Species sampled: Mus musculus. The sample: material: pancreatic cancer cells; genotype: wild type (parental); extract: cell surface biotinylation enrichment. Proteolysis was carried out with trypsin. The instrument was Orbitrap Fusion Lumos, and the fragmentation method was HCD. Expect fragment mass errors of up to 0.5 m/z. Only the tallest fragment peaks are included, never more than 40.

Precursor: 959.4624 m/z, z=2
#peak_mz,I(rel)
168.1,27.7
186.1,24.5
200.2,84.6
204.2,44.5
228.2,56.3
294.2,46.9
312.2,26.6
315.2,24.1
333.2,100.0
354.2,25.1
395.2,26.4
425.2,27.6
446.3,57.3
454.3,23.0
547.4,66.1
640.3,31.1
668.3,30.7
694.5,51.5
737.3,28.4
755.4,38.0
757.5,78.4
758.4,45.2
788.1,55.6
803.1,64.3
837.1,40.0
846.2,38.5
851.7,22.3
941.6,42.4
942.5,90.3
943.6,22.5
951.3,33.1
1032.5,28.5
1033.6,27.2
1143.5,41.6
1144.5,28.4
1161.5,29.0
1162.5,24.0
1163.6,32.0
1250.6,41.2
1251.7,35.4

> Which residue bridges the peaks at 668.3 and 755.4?
Subtraction gives 87.1, which matches the residue mass of serine (S) (87.0).

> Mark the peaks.
mz,ion
333.2,y3 +GEK
446.3,y4 +I
547.4,y5 +T
757.5,y7 +PL
1032.5,y10 +SST
1163.6,y11 +M
1250.6,y12 +S
694.5,y13(2+) +H
846.2,y16(2+) +SSE
228.2,b2 +NI
315.2,b3 +S
668.3,b6 +SEH
755.4,b7 +S
1161.5,b11
737.3,b7-H2O
1143.5,b11-H2O
200.2,a2
640.3,a6
951.3,parent-NH3(2+)
758.4,y7 M+1
1162.5,b11 M+1
1251.7,y12 M+1

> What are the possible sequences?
{"NISSEHSMSSTPLTIGEK": "confident, 98%"}

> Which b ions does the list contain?
b2, b3, b6, b7 and b11.

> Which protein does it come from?
Bone morphogenetic protein receptor type-2 (Bmpr2, O35607), residues 565 to 582.